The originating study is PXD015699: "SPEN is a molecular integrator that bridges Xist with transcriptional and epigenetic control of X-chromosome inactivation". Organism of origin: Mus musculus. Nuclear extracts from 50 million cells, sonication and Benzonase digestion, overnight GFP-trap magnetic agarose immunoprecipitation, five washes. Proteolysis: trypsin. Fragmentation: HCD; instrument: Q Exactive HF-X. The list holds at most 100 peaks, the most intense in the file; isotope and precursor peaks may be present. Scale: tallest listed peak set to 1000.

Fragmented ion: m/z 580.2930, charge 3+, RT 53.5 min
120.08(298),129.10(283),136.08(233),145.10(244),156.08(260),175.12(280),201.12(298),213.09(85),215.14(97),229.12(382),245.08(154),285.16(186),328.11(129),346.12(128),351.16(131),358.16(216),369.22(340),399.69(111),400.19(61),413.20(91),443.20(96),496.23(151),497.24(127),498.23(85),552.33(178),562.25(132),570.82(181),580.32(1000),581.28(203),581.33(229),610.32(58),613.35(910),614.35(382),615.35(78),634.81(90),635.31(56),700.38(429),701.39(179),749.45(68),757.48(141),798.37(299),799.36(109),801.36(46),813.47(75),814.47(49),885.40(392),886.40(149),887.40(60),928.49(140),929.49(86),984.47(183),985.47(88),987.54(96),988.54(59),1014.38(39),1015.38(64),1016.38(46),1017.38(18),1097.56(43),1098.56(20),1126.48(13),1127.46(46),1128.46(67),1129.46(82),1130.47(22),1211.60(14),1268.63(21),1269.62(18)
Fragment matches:
ion	m/z
y1	175.12
y6++	351.16
y7	798.37
y7++	399.69
y8	885.40
y8++	443.20
y9	984.47
y10	1097.56
y11	1211.60
y12	1268.63
y12++	634.81
b2	229.12
b3	358.16
a2	201.12
internal LGN	285.16
y7++ isotope	400.19
y12++ isotope	635.31
y7 isotope	799.36
y8 isotope	886.40
y8 2nd isotope	887.40
y9 isotope	985.47
y10 isotope	1098.56
Match: IDELGNLVSPHMNGSR
Reliability: 90%
Modifications: none; Molecular formula: C72H119N23O25S; Error: +5.9 ppm; Bonds covered: 10 of 15; Source protein: Protein cordon-bleu (Cobl, Q5NBX1); Position in protein: 808-823; Order not fixed by the main ion series: I1-D2, H11-S15